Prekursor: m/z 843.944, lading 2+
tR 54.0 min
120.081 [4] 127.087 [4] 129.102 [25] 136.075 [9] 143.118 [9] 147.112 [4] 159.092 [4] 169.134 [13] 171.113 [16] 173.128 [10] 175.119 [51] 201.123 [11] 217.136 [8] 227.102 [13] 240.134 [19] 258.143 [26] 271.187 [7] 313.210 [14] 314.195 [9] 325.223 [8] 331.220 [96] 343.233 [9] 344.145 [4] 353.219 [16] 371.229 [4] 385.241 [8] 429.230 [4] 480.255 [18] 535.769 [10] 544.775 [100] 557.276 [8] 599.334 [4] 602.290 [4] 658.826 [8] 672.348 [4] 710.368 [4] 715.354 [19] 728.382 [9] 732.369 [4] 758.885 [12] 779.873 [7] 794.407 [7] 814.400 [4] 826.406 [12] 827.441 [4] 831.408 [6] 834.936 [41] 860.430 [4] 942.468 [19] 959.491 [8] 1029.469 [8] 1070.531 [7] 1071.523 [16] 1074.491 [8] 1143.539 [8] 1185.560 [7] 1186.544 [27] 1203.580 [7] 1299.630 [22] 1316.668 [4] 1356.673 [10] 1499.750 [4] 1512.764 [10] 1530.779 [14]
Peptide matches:
1) VASLLDEVQSAQDRR (prob. 99%)
Modified residues: none; Molecular formula: C69H119N23O26; From protein: Dolichyl-diphosphooligosaccharide--protein glycosyltransferase subunit 1 (DPMN_005286, A0A9D4MRV9); Protein positions: 473-487; Neutral mass: 1685.873 Da; Residues whose order the peaks leave open: S10-D13
Peak annotations:
a2 143.118
b2 171.113
int. SL-CO 173.128
y1 175.119
int. SL 201.123
b3-H2O 240.134
b3 258.143
y2-H2O 313.210
y2-NH3 314.195
y2 331.220
a4 343.233
int. DEV 344.145
b4-H2O 353.219
b4 371.229
int. ASLL 385.241
y8²⁺ 480.255
y9-H2O²⁺ 535.769
y9²⁺ 544.775
y4-NH3 557.276
b6 599.334
y10²⁺ 602.290
y11²⁺ 658.826
b7-H2O 710.368
y6-NH3 715.354
b7 728.382
y6 732.369
y13²⁺ 758.885
y14²⁺ 794.407
b8 827.441
precursor-H2O²⁺ 834.936
y7 860.430
y8-NH3 942.468
y8 959.491
y9-H2O 1070.531
y9-NH3 1071.523
y10-H2O 1185.560
y10-NH3 1186.544
y10 1203.580
y11-NH3 1299.630
y11 1316.668
b13 1356.673
y13-NH3 1499.750
b14 1512.764

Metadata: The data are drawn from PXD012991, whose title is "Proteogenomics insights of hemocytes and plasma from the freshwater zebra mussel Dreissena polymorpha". Biological source: Dreissena polymorpha. Proteogenomic study of zebra mussel hemolymph combining RNA-seq-derived protein databases with shotgun proteomics to discover immune proteins in hemocytes and plasma. Four hemolymph-derived protein samples were analysed. Protein digestion was performed with trypsin. The experiment used Q Exactive as its mass spectrometer.